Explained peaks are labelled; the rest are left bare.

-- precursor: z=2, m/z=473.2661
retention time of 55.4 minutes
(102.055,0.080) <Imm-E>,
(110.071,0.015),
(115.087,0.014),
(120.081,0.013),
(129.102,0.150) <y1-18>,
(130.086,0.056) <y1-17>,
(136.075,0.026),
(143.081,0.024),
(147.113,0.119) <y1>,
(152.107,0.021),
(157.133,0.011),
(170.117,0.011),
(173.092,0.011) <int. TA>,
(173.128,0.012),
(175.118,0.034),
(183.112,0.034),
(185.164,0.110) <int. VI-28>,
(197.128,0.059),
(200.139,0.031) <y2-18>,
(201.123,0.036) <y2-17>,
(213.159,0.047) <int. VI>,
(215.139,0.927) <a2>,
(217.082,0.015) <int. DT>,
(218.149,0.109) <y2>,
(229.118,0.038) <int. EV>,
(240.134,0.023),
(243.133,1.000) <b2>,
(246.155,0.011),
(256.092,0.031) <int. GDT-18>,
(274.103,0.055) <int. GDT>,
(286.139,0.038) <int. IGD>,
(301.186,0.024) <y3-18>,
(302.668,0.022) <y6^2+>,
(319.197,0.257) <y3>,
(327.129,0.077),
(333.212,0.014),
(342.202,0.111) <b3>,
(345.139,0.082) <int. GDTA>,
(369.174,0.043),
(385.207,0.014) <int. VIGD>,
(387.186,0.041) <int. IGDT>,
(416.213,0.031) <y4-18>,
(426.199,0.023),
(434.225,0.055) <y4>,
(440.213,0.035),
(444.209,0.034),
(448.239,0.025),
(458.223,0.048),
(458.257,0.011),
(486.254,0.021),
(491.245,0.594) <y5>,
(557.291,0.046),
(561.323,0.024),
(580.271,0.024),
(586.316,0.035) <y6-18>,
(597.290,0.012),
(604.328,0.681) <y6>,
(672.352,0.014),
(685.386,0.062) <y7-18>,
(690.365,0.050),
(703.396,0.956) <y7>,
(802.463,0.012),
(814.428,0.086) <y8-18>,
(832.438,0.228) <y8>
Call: LEVIGDTAK [99%]
Theoretical neutral mass: 944.5179 Da | Error: -0.2 ppm | Protein match: Thiazole synthase (thiG, B9L7B6)

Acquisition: Source organism: Nautilia sp. PV-1. Enzyme: trypsin. MS instrument: Q Exactive HF.